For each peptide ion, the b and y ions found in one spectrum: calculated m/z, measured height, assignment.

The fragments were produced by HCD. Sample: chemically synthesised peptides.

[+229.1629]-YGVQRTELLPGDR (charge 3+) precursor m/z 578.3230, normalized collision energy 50
175.1190[100][y1]  222.6137[2][y4^2]  290.1459[4][y2]  347.1674[8][y3]  393.2336[19][b1]  417.2452[6][b5^2]  444.2201[48][y4]  450.2550[53][b2]
450.7429[2][y8^2]  467.7690[3][b6^2]  532.2903[25][b7^2]  549.3234[31][b3]  557.3042[10][y5]  588.8323[5][b8^2]  670.3882[9][y6]  677.3820[10][b4]
799.4308[5][y7]  900.4785[5][y8]  1063.5734[1][b7]

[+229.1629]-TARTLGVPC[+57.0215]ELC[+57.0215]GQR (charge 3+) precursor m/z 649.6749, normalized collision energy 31
175.1190[39][y1]  279.6817[12][b3^2]  303.1775[3][y2]  330.2055[6][b4^2]  331.2179[3][b1]  360.1990[7][y3]  386.7476[3][b5^2]  402.2550[2][b2]
415.2583[20][b6^2]  461.6971[1][y7^2]  464.7925[54][b7^2]  510.2235[82][y8^2]  513.3189[7][b8^2]  520.2296[11][y4]  593.3342[13][b9^2]  633.3137[26][y5]
657.8555[57][b10^2]  714.3975[37][b11^2]  762.3563[18][y6]  773.3849[2][y13^2]  794.4128[27][b12^2]  808.9034[8][y14^2]  822.9236[15][b13^2]  829.5093[9][b6]
886.9529[31][b14^2]  922.3870[22][y7]  928.5778[32][b7]  1019.4397[100][y8]  1118.5082[3][y9]  1175.5295[7][y10]  1288.6136[6][y11]  1314.7037[2][b10]
1389.6614[3][y12]  1427.7878[2][b11]

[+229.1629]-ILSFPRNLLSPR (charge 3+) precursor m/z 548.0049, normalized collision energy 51
175.1190[54][y1]  272.1717[34][y2]  343.2543[95][b1]  359.2037[21][y3]  456.3383[83][b2]  472.2878[51][y4]  529.3214[25][b7^2]  543.3704[100][b3]
585.3719[21][y5]  690.4388[33][b4]  699.4148[28][y6]

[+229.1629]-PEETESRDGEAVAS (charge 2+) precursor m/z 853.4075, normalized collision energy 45
106.0499[8][y1]  177.0870[27][y2]  456.2656[85][b2]  529.7694[10][b7^2]  585.3082[90][b3]  587.2829[32][b8^2]  680.3149[46][b10^2]  686.3558[62][b4]
715.8335[12][b11^2]  765.3677[14][b12^2]  804.3846[24][y8]  815.3984[100][b5]  891.4166[59][y9]  902.4305[38][b6]  1121.5070[16][y11]  1250.5496[13][y12]

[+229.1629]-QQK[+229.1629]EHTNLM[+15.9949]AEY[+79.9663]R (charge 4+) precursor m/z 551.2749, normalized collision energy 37
175.1190[24][y1]  358.2288[9][b1]  370.5538[40][b5^3]  404.2363[31][b6^3]  418.1486[41][y2]  422.2763[26][b3^2]  442.2506[65][b7^3]  479.9453[27][b8^3]
486.2874[9][b2]  486.7976[100][b4^2]  547.1912[35][y3]  555.3270[63][b5^2]  605.8508[16][b6^2]  618.2283[92][y4]  662.8723[39][b7^2]  719.4144[14][b8^2]
765.2637[26][y5]  878.3478[8][y6]

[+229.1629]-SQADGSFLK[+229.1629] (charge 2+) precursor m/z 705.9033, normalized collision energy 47
317.2022[100][b1]  376.2757[85][y1]  445.2608[64][b2]  489.3598[27][y2]  516.2979[18][b3]  631.3249[62][b4]  636.4282[13][y3]  688.3463[19][b5]
723.4603[5][y4]  775.3784[26][b6]  780.4817[15][y5]  922.4468[9][b7]  966.5458[2][y7]  1035.5309[2][b8]

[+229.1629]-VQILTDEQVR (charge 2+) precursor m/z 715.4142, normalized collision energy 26
175.1190[35][y1]  274.1874[4][y2]  329.2386[46][b1]  402.2459[23][y3]  457.2972[29][b2]  531.2885[100][y4]  570.3813[24][b3]  646.3155[4][y5]
683.4653[30][b4]  747.3632[14][y6]  784.5130[13][b5]  860.4472[23][y7]  899.5400[84][b6]  973.5313[20][y8]  1028.5825[26][b7]  1101.5898[55][y9]
1156.6411[22][b8]  1255.7096[18][b9]

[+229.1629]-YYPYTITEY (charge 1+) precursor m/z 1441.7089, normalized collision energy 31
393.2336[69][b1]  412.1714[1][y3]  556.2969[100][b2]  653.3496[8][b3]  816.4130[31][b4]  886.4193[7][y7]  917.4606[53][b5]  1030.5447[20][b6]
1049.4825[4][y8]  1131.5924[12][b7]  1260.6350[11][b8]

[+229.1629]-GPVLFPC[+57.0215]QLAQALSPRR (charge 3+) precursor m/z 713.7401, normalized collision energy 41
175.1190[31][y1]  214.6400[1][y3^2]  258.1561[1][y4^2]  287.1917[18][b1]  350.2166[1][y6^2]  384.2444[6][b2]  428.2728[2][y3]  449.7645[2][y8^2]
483.3128[71][b3]  515.3049[3][y4]  596.3969[100][b4]  628.3889[2][y5]  698.8775[2][y12^2]  743.4653[62][b5]  772.4117[1][y13^2]  827.4846[3][y7]
840.5181[1][b6]  898.5217[5][y8]  1000.5488[5][b7]  1011.6058[2][y9]  1128.6073[3][b8]  1139.6643[1][y10]  1396.7478[2][y12]

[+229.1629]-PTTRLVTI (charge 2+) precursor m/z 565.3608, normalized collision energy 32
132.1019[9][y1]  233.1496[58][y2]  332.2180[2][y3]  343.2133[8][b4^2]  399.7554[40][b5^2]  449.2896[100][b6^2]  499.8134[87][b7^2]  685.4194[3][b4]
798.5035[20][b5]  897.5719[36][b6]  998.6196[6][b7]

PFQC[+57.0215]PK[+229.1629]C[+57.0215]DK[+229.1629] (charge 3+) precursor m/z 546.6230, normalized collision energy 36
245.1284[20][b2]  373.1870[15][b3]  376.2757[30][y1]  491.3027[4][y2]  494.2678[1][b6^2]  504.7993[6][y4^2]  533.2177[3][b4]  553.3256[100][y5^2]
633.3409[62][y6^2]  651.3333[8][y3]  697.3702[36][y7^2]  770.9045[32][y8^2]  1105.6440[3][y5]

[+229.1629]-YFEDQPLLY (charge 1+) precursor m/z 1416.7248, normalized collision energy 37
295.1652[1][y2]  393.2336[34][b1]  540.3019[18][b2]  669.3445[20][b3]  784.3715[100][b4]  912.4301[29][b5]  1009.4828[10][b6]  1122.5669[5][b7]

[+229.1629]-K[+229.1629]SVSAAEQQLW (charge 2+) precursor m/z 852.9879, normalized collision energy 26
205.0972[3][y1]  318.1812[3][y2]  446.2398[1][y3]  466.3025[1][b5^2]  501.8210[2][b6^2]  566.3423[7][b7^2]  587.4281[2][b1]  630.3716[21][b8^2]
694.4009[100][b9^2]  750.9429[69][b10^2]  773.5286[2][b3]  860.5605[2][b4]  931.5977[3][b5]  1002.6348[3][b6]  1131.6774[6][b7]  1259.7360[6][b8]
1387.7946[3][b9]

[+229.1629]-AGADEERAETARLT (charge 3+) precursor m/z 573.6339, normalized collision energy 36
120.0655[10][y1]  233.1496[7][y2]  301.2073[10][b1]  358.2288[7][b2]  429.2659[13][b3]  459.2618[23][y8^2]  460.2878[7][y4]  479.7432[20][b7^2]
523.7831[100][y9^2]  544.2928[97][b4]  561.3355[23][y5]  579.7831[23][b9^2]  588.3044[70][y10^2]  630.3069[10][b10^2]  665.8254[13][b11^2]  673.3354[43][b5]
690.3781[10][y6]  709.8472[7][y13^2]  761.4152[17][y7]  802.3781[7][b6]